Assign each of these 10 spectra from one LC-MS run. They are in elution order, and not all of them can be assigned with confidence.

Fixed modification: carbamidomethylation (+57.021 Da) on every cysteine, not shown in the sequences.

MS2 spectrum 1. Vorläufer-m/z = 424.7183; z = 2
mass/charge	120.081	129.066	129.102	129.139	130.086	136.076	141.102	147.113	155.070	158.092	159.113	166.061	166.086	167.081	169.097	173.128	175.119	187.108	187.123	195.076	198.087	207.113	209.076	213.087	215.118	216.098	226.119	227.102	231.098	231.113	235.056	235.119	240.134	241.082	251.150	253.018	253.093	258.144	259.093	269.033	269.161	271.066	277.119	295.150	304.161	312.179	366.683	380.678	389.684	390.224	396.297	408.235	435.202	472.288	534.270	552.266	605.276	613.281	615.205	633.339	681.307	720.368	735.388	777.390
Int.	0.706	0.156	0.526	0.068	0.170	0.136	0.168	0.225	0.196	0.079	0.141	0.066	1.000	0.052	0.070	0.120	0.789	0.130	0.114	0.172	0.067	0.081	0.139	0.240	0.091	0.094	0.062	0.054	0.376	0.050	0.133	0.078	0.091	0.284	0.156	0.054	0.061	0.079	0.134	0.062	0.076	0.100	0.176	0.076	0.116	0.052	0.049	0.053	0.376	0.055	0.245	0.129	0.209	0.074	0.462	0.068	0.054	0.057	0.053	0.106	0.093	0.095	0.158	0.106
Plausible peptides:
- AGSVVMER	99%
Explained peaks: b2 at 129.066; y1-NH3 at 158.092; y1 at 175.119; b3-H2O at 198.087; b3 at 216.098; y2 at 304.161; y3 at 435.202; y4 at 534.270; y5 at 633.339; y6 at 720.368; y7 at 777.390

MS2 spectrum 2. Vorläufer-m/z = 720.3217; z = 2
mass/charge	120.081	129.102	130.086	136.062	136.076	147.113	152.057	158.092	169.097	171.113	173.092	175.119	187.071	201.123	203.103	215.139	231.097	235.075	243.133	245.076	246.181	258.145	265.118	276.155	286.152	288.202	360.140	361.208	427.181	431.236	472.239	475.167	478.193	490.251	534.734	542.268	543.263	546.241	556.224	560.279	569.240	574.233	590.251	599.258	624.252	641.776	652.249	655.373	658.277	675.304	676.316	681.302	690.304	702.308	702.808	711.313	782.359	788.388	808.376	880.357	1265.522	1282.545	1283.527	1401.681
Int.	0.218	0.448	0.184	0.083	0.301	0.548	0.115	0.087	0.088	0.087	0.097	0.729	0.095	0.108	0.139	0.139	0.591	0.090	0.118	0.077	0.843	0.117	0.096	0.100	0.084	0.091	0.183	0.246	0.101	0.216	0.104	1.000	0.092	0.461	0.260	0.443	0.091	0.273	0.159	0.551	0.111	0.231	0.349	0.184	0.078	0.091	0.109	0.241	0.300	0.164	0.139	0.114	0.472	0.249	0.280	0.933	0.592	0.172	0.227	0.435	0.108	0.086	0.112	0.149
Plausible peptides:
- LEELELDEQQR with a calcium ion in place of two protons (+37.947 Da); the site is not settled	90%
Explained peaks: y1-NH3 at 158.092; y1 at 175.119; a2 at 215.139; b2 at 243.133; y2-NH3 at 286.152; y3 at 431.236; y7^2 at 478.193; y8^2 at 534.734; y4-H2O at 542.268; y4 at 560.279; y9-H2O^2 at 590.251; y9^2 at 599.258; a5 at 624.252; b5 at 652.249; y5-NH3 at 658.277; y5 at 675.304; parent-H2O^2 at 711.313; y6 at 788.388; b7 at 880.357; b10 at 1265.522

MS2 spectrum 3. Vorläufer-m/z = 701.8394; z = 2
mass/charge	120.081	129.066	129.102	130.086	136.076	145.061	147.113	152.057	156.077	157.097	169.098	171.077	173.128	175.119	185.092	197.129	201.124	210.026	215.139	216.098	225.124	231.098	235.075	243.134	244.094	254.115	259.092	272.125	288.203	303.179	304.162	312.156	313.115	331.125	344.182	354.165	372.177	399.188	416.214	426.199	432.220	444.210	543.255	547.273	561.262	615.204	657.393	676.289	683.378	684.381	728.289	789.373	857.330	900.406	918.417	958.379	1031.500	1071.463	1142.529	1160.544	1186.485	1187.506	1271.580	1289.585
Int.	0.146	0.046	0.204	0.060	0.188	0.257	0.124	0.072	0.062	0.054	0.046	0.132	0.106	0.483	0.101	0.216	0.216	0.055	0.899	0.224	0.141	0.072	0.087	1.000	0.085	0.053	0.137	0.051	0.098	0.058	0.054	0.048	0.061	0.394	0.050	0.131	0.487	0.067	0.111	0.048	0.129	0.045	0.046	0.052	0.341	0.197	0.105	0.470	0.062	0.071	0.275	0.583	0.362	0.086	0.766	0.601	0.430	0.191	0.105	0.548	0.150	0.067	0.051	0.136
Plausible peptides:
- LEELELDEQQ[+0.9840]R	60%
- LEELELDEQ[+0.9840]QR	40%
Positional isomers that this scan does not fully resolve.
Explained peaks under the best match: y1 at 175.119; a2 at 215.139; b2-H2O at 225.124; int. EE-CO at 231.098; b2 at 243.134; int. EE at 259.092; y2 at 304.162; a3 at 344.182; b3-H2O at 354.165; b3 at 372.177; y3 at 432.220; y4-H2O at 543.255; y4 at 561.262; y5 at 676.289; y6 at 789.373; y7-H2O at 900.406; y7 at 918.417; y8 at 1031.500; y9-H2O at 1142.529; y9 at 1160.544; y10-H2O at 1271.580; y10 at 1289.585

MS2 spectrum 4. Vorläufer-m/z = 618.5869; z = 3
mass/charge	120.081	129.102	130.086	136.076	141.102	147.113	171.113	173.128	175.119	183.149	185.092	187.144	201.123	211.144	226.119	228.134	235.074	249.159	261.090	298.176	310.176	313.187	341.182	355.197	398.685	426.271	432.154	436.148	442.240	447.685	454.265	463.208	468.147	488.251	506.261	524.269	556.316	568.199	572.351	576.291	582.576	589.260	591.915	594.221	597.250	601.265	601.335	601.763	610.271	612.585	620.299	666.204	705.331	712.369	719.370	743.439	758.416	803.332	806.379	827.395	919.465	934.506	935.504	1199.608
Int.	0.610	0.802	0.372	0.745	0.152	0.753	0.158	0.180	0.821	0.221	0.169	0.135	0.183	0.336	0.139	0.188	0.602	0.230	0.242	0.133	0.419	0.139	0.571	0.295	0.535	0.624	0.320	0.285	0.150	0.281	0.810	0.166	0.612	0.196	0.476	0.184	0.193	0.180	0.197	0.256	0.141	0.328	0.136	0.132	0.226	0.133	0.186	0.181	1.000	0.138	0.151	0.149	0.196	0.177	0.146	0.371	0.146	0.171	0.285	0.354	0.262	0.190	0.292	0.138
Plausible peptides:
- M[+15.9949]TNGFSGADLTEICQR + a calcium ion in place of two protons (+37.947 Da) (site open)	40%
Explained peaks: immonium F at 120.081; y1 at 175.119; b2-CH4SO at 185.092; y3 at 463.208; y4 at 576.291; parent-CH4SO^3 at 597.250; parent-H2O^3 at 612.585; y5 at 705.331; y14^2 at 803.332; y6 at 806.379; y7 at 919.465

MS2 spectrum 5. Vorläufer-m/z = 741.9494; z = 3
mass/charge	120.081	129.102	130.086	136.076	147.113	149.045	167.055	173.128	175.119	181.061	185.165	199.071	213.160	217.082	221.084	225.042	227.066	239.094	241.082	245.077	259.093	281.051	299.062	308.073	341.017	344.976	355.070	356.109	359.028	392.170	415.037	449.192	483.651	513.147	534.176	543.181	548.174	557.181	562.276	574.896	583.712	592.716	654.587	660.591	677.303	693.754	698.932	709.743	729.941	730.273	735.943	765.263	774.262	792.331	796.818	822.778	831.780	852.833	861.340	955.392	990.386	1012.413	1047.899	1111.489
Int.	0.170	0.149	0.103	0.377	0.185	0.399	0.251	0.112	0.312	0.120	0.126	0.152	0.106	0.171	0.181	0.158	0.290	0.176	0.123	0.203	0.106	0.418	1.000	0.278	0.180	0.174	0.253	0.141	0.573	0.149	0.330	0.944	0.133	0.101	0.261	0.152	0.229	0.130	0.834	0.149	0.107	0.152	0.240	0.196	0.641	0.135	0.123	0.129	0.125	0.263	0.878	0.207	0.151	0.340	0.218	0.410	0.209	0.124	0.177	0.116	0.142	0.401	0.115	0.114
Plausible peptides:
- EDEEESLNEVGYDDIGGCR plus a calcium ion in place of two protons (+37.947 Da), site not determined	90%
Explained peaks: immonium Y at 136.076; y1 at 175.119; a2 at 217.082; b2-H2O at 227.066; int. EE-H2O at 241.082; b2 at 245.077; int. EE at 259.093; b3-H2O at 356.109; y3 at 392.170; y4 at 449.192; y5 at 562.276; y17^3 at 660.591; y6 at 677.303; y18^3 at 698.932; parent-H2O^3 at 735.943; y7 at 792.331; y14^2 at 796.818; y15-NH3^2 at 852.833; y15^2 at 861.340; y8 at 955.392; y17^2 at 990.386; y9 at 1012.413; y18^2 at 1047.899; y10 at 1111.489

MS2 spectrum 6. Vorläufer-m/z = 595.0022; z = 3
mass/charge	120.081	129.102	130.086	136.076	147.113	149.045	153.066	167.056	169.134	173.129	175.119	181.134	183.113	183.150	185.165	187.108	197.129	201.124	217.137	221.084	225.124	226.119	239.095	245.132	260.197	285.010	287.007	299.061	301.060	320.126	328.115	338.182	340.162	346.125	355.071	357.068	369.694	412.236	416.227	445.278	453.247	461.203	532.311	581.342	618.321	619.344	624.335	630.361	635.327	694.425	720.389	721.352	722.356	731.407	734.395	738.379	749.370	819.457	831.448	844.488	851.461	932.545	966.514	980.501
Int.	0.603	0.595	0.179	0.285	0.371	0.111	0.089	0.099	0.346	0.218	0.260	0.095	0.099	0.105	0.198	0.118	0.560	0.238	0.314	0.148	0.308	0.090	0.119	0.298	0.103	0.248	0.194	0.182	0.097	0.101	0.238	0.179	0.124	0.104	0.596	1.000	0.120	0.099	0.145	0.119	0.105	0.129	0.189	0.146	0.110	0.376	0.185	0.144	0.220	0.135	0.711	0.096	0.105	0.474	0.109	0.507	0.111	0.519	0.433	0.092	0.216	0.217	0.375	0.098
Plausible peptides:
- [+42.0106]-DLKPQNILVTSSGQIK	80%
Explained peaks: y1-H2O at 129.102; y1-NH3 at 130.086; y1 at 147.113; y2 at 260.197; int. PQN at 340.162; b6^2 at 369.694; y4 at 445.278; int. PQNI at 453.247; y5 at 532.311; y6 at 619.344; b5 at 624.335; y7 at 720.389; b6-NH3 at 721.352; b6 at 738.379; y8 at 819.457; b7 at 851.461; y9 at 932.545

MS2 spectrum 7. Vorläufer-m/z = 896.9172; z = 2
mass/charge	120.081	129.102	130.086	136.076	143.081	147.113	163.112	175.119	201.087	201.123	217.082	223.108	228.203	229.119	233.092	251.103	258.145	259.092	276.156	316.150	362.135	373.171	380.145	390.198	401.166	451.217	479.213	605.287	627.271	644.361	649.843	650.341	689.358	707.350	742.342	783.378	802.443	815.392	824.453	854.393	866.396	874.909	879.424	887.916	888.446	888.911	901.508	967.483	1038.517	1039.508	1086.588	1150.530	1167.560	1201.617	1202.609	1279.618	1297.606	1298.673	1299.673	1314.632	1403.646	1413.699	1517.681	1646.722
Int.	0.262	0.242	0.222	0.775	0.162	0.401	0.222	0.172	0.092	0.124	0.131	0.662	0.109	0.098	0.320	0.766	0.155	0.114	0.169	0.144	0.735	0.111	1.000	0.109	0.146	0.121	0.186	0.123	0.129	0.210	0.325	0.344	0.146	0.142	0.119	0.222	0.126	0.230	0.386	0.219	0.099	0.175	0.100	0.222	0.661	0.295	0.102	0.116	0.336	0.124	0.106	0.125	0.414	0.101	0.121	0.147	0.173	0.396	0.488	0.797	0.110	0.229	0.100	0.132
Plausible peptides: unassigned

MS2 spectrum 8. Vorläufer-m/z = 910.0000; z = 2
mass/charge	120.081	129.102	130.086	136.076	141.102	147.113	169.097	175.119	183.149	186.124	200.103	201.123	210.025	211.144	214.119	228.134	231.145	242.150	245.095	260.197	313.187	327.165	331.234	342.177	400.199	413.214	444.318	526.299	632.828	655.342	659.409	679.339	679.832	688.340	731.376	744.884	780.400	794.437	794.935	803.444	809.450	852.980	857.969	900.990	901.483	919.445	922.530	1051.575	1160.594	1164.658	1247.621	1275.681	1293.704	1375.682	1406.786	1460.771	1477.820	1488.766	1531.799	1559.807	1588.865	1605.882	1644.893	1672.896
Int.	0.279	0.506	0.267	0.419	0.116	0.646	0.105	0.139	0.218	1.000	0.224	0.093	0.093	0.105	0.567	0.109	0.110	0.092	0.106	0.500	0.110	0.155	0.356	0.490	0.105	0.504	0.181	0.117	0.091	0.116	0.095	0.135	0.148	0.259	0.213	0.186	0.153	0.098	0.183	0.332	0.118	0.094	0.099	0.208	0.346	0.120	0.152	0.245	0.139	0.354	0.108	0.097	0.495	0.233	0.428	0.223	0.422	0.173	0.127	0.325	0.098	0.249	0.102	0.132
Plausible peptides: no peptide assigned

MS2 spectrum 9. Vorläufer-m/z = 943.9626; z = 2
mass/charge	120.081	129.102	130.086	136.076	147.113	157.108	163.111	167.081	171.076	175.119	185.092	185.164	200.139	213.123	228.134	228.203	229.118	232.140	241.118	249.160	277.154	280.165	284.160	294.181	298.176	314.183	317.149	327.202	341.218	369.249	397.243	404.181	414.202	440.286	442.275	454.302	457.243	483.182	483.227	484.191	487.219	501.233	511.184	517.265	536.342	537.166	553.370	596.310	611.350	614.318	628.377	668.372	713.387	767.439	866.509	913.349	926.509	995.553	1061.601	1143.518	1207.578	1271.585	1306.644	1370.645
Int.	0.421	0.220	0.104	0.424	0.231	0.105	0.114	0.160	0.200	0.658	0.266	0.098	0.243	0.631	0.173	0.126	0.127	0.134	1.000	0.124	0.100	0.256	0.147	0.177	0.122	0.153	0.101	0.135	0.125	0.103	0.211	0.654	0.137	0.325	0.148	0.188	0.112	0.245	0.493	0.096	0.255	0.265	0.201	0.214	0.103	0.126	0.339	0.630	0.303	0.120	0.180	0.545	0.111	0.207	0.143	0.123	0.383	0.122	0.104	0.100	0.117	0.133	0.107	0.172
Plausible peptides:
- [+26.0157]-DVYIVQDLM[+15.9949]ETDLYK	35%
Explained peaks: y1-H2O at 129.102; y1-NH3 at 130.086; immonium Y at 136.076; y1 at 147.113; a2 at 213.123; b2 at 241.118; int. IVQ at 341.218; b3 at 404.181; b4 at 517.265; y9 at 1143.518; y10-CH4SO at 1207.578; y10 at 1271.585; y11-CH4SO at 1306.644; y11 at 1370.645

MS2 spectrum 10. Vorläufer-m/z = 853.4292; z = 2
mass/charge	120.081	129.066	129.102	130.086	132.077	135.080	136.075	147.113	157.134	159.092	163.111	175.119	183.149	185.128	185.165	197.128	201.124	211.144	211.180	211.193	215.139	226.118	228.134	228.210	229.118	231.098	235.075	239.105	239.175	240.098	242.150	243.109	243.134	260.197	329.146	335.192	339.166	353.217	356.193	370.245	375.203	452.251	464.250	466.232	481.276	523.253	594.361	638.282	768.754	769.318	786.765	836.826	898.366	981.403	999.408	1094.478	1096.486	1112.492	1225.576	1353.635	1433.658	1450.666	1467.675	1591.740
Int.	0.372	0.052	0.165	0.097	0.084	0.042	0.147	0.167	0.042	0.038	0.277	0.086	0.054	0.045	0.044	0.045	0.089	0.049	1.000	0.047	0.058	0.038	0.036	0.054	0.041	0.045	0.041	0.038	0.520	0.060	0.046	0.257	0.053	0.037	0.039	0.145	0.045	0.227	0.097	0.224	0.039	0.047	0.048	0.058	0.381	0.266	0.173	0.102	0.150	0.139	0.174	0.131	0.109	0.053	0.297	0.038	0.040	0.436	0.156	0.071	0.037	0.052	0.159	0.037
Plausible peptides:
- [+26.0157]-VINQILTEMDGMSTK	80%
Explained peaks: y1-H2O at 129.102; y1-NH3 at 130.086; y1 at 147.113; int. LT-H2O at 197.128; a2 at 211.180; int. LT at 215.139; int. IN at 228.134; int. TE at 231.098; b2 at 239.175; int. QI at 242.150; int. NQ at 243.109; y3 at 335.192; b3 at 353.217; int. INQ at 356.193; b4-NH3 at 464.250; y4 at 466.232; b4 at 481.276; y5 at 523.253; b5 at 594.361; y6 at 638.282; y7 at 769.318; y8 at 898.366; y9-H2O at 981.403; y9 at 999.408; y10-H2O at 1094.478; y10 at 1112.492; y11 at 1225.576; y12 at 1353.635; y13 at 1467.675

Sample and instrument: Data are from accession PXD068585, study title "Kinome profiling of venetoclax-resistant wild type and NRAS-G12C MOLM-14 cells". Origin (species): Homo sapiens. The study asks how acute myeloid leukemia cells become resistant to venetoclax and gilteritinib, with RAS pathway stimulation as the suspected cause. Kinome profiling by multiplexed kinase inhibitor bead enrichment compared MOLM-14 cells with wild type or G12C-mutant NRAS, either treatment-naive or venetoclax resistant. Proteolysis was carried out with trypsin. Spectra were recorded on Q Exactive HF using HCD fragmentation.